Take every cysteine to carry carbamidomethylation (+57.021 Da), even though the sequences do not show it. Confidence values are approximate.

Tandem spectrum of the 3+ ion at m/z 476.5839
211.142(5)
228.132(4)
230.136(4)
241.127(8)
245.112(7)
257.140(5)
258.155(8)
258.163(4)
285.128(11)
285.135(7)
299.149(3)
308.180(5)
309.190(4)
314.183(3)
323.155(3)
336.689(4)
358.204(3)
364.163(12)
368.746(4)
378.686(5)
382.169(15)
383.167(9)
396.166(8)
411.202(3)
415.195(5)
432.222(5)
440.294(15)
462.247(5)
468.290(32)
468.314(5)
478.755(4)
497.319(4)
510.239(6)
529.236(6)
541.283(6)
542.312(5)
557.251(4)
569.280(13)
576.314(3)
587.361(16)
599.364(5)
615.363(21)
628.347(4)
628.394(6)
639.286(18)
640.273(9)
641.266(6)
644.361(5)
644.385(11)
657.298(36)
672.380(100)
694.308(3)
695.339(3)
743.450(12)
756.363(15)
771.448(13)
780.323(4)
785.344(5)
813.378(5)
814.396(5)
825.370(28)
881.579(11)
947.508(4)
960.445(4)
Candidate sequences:
1. TRPIFGVQFHPE (very strong, 99%)
Monoisotopic mass: 1426.7357 Da | Precursor error: -4.1 ppm | Explained intensity: 66% | Protein's organism: Caulobacter vibrioides | Peptide ends: one end was not made by the enzyme
Peak labels: 211.142 is PI internal, 228.132 is VQ internal, 241.127 is b2-NH3, 245.112 is y2, 257.140 is FH-CO internal, 258.155 is b2, 285.135 is FH internal, 308.180 is b5++, 336.689 is b6++, 364.163 is y3-H2O, 378.686 is y6++, 382.169 is y3, 432.222 is FGVQ internal, 440.294 is a4, 468.290 is b4, 510.239 is QFHP internal, 529.236 is y4, 587.361 is a5, 615.363 is b5, 639.286 is y5-H2O, 640.273 is y5-NH3, 644.385 is a6, 657.298 is y5, 672.380 is b6, 743.450 is a7, 756.363 is y6, 771.448 is b7, 813.378 is y7, 960.445 is y8

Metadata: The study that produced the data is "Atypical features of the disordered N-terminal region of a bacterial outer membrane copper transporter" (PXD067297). Biological source: Caulobacter vibrioides NA1000. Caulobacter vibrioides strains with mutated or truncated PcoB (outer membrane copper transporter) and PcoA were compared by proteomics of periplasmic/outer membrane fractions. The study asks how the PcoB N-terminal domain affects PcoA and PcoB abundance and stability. The sample: strain: NA1000; medium: PYE. The proteins had been digested by trypsin. Mass spectrometer used: timsTOF Pro.